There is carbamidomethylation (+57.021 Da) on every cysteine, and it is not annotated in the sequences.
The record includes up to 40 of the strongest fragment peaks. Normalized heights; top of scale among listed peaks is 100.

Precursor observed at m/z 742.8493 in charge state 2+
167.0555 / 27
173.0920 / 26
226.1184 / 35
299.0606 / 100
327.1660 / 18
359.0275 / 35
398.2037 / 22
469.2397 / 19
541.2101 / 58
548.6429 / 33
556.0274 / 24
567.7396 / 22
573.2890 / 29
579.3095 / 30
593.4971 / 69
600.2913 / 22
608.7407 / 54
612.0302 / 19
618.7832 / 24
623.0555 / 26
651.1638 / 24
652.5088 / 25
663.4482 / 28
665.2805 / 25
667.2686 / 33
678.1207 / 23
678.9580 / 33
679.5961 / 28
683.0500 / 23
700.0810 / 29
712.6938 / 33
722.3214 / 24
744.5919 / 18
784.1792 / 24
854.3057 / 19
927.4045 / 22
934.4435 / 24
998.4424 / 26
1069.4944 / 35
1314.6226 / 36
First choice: ATATAAAETGATSM[+15.9949]SK
Probability correct: 0.90
Formula: C58H101N17O26S | Intensity explained: 19% | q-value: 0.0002 | Taxon: Trypanosoma brucei | Stretches of unproven order: A1-T2, A3-A5, E8-K16
Interpreted peaks: 927.4045 is y9 | 998.4424 is y10 | 1069.4944 is y11 | 173.0920 is b2 | 934.4435 is y10-CH4SO | 226.1184 is b3-H2O | 327.1660 is b4-H2O | 398.2037 is b5-H2O | 469.2397 is b6-H2O

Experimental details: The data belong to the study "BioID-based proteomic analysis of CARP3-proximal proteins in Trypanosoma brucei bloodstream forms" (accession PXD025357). The biological source of the sample is Trypanosoma brucei. The study asks which proteins lie close to the flagellar tip protein CARP3, which is needed for social motility and tsetse fly salivary gland colonization in Trypanosoma brucei. Sample conditions: material: cells; time: bloodstream form. Proteins were cut into peptides with trypsin. Acquisition was done on Q Exactive. These are deconvoluted peaks, so an ion of higher charge, the precursor included, can appear at its 1+ m/z.